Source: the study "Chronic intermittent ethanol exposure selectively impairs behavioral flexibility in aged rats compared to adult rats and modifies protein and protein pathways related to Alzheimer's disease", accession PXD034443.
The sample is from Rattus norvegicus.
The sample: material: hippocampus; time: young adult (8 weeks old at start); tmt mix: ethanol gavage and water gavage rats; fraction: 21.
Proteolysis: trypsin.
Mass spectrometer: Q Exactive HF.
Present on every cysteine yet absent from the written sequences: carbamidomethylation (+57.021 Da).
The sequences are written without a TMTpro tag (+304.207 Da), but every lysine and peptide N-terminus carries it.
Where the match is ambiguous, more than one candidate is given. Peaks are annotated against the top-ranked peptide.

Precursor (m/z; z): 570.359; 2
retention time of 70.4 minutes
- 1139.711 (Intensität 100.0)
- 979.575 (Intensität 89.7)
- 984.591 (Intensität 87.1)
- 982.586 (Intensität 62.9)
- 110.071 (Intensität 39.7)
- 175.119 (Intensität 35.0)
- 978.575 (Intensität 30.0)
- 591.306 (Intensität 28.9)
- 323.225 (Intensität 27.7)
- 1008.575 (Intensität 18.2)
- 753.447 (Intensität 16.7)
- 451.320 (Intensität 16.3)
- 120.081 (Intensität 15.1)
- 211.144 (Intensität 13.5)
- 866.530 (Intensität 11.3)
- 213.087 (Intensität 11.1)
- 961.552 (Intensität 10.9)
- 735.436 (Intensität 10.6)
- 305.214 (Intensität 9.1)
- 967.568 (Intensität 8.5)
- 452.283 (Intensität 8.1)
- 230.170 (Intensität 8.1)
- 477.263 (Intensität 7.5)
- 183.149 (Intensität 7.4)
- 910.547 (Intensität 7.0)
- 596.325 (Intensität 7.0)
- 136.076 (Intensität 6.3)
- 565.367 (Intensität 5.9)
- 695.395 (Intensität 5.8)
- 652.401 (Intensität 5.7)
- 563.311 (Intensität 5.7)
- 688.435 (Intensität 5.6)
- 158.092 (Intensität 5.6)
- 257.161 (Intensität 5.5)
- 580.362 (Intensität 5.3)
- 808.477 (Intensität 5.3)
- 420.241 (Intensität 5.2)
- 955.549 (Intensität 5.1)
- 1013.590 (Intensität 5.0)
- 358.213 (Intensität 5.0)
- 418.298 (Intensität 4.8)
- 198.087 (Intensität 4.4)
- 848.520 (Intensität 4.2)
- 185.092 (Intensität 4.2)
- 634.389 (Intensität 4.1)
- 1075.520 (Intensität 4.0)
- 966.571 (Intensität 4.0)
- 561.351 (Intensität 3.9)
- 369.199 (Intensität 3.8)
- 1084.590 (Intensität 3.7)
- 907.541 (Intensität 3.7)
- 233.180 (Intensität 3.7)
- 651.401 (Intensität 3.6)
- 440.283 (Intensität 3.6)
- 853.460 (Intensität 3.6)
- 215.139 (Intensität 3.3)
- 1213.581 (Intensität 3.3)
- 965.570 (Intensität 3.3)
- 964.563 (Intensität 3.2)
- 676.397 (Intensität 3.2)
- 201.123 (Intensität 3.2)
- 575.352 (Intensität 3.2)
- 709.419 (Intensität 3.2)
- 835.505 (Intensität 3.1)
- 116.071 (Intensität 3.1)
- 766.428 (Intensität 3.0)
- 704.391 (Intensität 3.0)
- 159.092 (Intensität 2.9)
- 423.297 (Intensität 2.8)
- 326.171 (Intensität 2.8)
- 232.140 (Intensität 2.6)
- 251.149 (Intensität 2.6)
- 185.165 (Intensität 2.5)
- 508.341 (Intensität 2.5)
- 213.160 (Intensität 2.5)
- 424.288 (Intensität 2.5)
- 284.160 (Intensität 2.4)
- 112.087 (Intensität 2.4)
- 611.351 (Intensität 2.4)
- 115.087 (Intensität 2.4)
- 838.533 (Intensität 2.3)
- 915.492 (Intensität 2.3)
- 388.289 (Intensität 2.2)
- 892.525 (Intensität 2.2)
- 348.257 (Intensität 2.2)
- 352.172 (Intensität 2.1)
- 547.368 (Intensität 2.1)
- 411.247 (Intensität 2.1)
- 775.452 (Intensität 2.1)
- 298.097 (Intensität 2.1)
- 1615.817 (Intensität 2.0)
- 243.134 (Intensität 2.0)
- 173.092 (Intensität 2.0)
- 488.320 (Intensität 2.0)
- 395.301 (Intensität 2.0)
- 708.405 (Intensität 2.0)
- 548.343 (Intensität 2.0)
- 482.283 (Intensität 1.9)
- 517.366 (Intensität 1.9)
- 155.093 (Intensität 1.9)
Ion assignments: 175.119 -> y1 +R | 488.320 -> y4 +TLV | 575.352 -> y5 +S | 688.435 -> y6 +I | 452.283 -> b1 +F | 565.367 -> b2 +I | 652.401 -> b3 +S | 753.447 -> b4 +T | 866.530 -> b5 +L | 158.092 -> y1-NH3 | 257.161 -> y2-NH3 | 634.389 -> b3-H2O | 735.436 -> b4-H2O | 848.520 -> b5-H2O | 424.288 -> a1 | 838.533 -> a5 | 561.351 -> prec-H2O^2 | 1139.711 -> prec | 112.087 -> immonium R-NH3 | 120.081 -> immonium F | 305.214 -> cleaved tag
Best hit: FISTLVR, firm
PTMs: only the fixed ones; Calculated mass: 1138.7035 Da; Bond coverage: 6 of 6; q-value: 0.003; Neutral mass: 1138.703 Da; Order not fixed by the main ion series: none